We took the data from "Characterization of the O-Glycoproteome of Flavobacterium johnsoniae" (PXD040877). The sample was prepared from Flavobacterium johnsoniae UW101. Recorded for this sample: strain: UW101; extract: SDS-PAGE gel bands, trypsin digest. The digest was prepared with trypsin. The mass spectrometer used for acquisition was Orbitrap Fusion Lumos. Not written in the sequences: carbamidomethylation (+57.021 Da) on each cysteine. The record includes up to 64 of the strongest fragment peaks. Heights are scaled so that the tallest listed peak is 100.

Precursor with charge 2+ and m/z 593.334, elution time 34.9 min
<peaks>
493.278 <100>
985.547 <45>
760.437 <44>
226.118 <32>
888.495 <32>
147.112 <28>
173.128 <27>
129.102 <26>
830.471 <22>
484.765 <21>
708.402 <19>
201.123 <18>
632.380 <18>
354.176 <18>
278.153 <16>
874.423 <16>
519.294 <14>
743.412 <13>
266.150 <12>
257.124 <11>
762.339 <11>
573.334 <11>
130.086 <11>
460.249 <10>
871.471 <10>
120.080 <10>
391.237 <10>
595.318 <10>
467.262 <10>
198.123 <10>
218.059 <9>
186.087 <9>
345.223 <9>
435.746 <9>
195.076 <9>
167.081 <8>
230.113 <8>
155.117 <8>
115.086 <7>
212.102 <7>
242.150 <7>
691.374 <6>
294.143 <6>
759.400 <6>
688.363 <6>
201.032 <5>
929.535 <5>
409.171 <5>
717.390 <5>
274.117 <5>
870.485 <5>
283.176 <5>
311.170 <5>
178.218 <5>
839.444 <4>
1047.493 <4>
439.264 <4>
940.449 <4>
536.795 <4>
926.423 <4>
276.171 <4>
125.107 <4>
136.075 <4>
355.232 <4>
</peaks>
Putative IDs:
  LSPQQIQLMK [0.99]
Modified residues: none; Molecular formula: C52H92N14O15S; Theoretical neutral mass: 1184.6587 Da; Explained intensity: 67%; Bond coverage: 9 of 9; Protein: RNA polymerase, sigma 54 subunit, RpoN (Fjoh_0584, A5FME7); Protein's organism: Flavobacterium johnsoniae; Neutral mass: 1184.653 Da; Order taken from the database: none
Matched peaks: y1-H2O 129.10, y1-NH3 130.09, y1 147.11, a2 173.13, int. PQ-CO 198.12, b2 201.12, int. PQ 226.12, int. QI 242.15, int. QQ 257.12, y2 278.15, int. PQQ 354.18, int. IQL 355.23, y3 391.24, int. PQQI 467.26, y8-NH3++ 484.77, y8++ 493.28, y4 519.29, y9++ 536.80, int. PQQIQ 595.32, y5 632.38, int. PQQIQL 708.40, y6-NH3 743.41, y6 760.44, y7-NH3 871.47, y7 888.50, y8 985.55